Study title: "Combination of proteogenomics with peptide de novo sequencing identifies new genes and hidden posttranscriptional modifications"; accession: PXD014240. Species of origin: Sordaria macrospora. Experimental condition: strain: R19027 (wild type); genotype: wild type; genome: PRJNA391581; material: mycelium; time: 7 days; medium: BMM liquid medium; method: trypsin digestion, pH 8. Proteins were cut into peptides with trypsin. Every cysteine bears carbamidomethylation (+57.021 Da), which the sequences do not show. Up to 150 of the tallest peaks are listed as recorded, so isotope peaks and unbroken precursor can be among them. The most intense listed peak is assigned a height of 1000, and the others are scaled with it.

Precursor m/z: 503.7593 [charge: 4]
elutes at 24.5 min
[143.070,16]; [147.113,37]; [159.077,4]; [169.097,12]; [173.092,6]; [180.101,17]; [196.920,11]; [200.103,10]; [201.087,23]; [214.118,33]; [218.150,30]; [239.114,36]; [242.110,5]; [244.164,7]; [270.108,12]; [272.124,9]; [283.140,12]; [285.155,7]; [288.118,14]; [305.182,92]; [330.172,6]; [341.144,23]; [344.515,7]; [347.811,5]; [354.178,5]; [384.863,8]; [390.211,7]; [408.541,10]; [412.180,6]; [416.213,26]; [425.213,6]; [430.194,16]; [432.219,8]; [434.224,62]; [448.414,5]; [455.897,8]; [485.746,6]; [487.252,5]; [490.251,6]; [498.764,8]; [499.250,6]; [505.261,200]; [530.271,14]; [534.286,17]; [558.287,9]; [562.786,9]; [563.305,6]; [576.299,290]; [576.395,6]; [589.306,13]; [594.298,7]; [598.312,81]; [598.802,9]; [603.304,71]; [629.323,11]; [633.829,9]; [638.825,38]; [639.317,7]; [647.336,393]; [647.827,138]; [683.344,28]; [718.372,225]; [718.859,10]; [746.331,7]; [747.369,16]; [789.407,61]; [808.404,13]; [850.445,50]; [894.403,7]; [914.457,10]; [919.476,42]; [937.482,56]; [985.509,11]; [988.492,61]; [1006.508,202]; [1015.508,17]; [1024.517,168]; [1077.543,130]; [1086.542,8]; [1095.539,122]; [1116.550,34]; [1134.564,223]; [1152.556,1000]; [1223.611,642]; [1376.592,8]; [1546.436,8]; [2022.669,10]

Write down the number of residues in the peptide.
The peptide has 22 residues.

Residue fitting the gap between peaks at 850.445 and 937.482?
A gap of 87.037 fits serine (S), residue mass 87.032.

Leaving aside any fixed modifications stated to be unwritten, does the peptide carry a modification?
Nope.

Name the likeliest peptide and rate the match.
{"HTSRPSLASSAGAAAAAAESAK": "99%"}

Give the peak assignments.
1223.611 (b13+); 647.336 (y7+); 576.299 (y6+); 718.372 (y8+); 1134.564 (b12-H2O+); 1006.508 (b10-H2O+); 1024.517 (b10+); 647.827 (b14++); 1077.543 (b11-H2O+); 305.182 (y3+); 603.304 (b13-H2O++); 434.224 (y4+); 789.407 (y9+); 937.482 (b9+); 850.445 (b8+); 919.476 (b9-H2O+); 638.825 (b14-H2O++); 147.113 (y1+); 239.114 (b2+); 214.118 (int. AAA); 218.150 (y2+); 683.344 (b15++); 416.213 (y4-H2O+); 201.087 (int. AE); 288.118 (int. AES); 270.108 (int. AES-H2O); 629.323 (y7-H2O+); 408.541 (b13+++); 718.859 (b16++); 200.103 (int. AGA); 558.287 (y6-H2O+); 272.124 (int. AAE); 384.863 (b12+++); 455.897 (b15+++); 432.219 (b14+++); 639.317 (b14-NH3++); 390.211 (b7++); 285.155 (int. AAAA); 173.092 (int. AE-CO); 499.250 (p-H2O++++); 485.746 (y12-H2O++); 487.252 (y5-H2O+); 159.077 (int. AS)

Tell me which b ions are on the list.
b2, b7, b8, b9, b10, b12, b13, b14, b15 and b16.

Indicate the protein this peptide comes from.
Uncharacterized protein (SMACR_03465, A0A8S8ZXP4), residues 270 to 291.